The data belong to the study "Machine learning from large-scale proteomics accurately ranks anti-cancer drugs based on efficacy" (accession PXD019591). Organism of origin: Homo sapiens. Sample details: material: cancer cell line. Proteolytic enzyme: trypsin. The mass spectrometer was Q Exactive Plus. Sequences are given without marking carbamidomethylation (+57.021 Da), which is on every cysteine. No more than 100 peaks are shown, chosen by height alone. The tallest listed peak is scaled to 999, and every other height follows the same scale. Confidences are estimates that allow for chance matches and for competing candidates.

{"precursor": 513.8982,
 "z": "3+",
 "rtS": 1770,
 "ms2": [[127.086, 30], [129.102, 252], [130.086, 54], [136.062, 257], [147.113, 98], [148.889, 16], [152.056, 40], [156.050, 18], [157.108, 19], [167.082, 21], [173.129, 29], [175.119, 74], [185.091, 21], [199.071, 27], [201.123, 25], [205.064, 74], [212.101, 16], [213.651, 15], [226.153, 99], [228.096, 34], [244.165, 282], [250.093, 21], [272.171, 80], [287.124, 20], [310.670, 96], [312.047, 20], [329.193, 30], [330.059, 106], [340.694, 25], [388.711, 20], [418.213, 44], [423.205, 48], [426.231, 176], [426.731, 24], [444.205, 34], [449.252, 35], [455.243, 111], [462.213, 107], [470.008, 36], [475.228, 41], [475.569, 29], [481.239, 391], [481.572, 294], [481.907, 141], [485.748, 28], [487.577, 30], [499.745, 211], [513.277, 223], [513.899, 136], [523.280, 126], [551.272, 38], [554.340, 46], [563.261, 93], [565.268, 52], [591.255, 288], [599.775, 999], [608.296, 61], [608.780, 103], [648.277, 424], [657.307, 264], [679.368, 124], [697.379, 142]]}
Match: RMSSEGPPRMS[Phospho]PK 99%
Chemical formula: C59H103N20O22PS2
Precursor mass error: -0.5 ppm
Bonds covered: 7 of 12
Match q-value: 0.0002
Taxon: Homo sapiens
Neutral mass: 1538.673 Da
Order taken from the database: R1-S4, P7-R9
Peak labels: 129.10 -> y1-H2O, 130.09 -> y1-NH3, 147.11 -> y1, 226.15 -> y2-H2O, 244.17 -> y2, 287.12 -> b5-H2O²⁺, 426.23 -> y8-H3PO4²⁺, 426.73 -> y8-H3PO4²⁺ 13C, 444.21 -> b4-H2O, 462.21 -> b4, 481.24 -> prec-H3PO4³⁺, 481.57 -> prec-H3PO4³⁺ 13C, 481.91 -> prec-H3PO4³⁺ 13C2, 499.75 -> b9²⁺, 513.90 -> prec³⁺, 563.26 -> a5, 565.27 -> b10²⁺, 591.26 -> b5, 599.78 -> b11-H3PO4²⁺, 648.28 -> b6, 697.38 -> y6-H3PO4